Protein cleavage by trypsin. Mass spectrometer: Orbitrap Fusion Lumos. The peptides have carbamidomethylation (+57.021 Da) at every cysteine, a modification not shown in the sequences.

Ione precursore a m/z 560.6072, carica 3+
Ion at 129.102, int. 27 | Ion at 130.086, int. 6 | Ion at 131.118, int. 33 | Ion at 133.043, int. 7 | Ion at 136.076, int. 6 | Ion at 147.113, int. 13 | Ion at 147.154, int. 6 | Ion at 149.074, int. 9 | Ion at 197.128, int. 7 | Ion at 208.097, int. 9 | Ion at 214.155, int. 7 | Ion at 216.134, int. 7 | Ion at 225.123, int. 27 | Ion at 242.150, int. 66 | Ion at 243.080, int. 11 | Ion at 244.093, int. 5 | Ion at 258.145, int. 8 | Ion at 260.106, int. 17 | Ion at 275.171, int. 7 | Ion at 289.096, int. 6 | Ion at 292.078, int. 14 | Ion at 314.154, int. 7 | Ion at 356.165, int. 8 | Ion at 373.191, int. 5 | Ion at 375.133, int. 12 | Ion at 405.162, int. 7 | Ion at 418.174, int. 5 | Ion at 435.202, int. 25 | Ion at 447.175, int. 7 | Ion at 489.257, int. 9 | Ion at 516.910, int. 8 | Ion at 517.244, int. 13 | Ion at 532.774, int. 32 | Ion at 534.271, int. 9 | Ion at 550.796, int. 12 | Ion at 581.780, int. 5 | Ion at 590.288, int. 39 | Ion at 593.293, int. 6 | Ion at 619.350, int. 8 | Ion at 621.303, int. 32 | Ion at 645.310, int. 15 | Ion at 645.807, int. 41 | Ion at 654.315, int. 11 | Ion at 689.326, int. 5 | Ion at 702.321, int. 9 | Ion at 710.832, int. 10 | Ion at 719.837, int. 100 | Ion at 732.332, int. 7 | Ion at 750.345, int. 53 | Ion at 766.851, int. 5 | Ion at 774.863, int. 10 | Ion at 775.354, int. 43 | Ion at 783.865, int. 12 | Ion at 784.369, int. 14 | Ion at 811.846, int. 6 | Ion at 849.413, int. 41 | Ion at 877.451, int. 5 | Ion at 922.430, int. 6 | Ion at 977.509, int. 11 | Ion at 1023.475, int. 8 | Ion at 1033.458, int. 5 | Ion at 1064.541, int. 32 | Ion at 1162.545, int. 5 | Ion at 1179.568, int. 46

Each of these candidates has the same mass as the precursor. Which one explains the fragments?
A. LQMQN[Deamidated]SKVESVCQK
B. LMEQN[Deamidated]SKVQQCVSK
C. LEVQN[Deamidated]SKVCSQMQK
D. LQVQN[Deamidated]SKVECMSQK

(A)
Matches (b and y ions) = 18 for A, 3 for B, 5 for C and 5 for D.

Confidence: 99%
Labelled peaks: [(129.10, "y1-H2O"), (130.09, "y1-NH3"), (133.04, "imm(C(cam))"), (147.11, "y1"), (214.16, "a2"), (216.13, "internal SK"), (225.12, "b2-NH3"), (242.15, "b2"), (244.09, "internal QN[Deamidated]"), (258.15, "y2-NH3"), (260.11, "internal QM"), (275.17, "y2"), (289.10, "internal CQ"), (356.17, "b3-NH3"), (373.19, "b3"), (375.13, "internal MQN[Deamidated]"), (418.17, "y3-NH3"), (435.20, "y3"), (489.26, "y8++"), (517.24, "y4-NH3"), (532.77, "y9++"), (534.27, "y4"), (581.78, "y10-NH3++"), (590.29, "y10++"), (621.30, "y5"), (645.31, "y11-H2O++"), (645.81, "y11-NH3++"), (654.32, "y11++"), (710.83, "y12-H2O++"), (719.84, "y12++"), (732.33, "y6-H2O"), (750.35, "y6"), (774.86, "y13-H2O++"), (775.35, "y13-NH3++"), (783.87, "y13++"), (784.37, "y13++ isotope"), (849.41, "y7"), (977.51, "y8"), (1064.54, "y9"), (1162.55, "y10-NH3"), (1179.57, "y10")]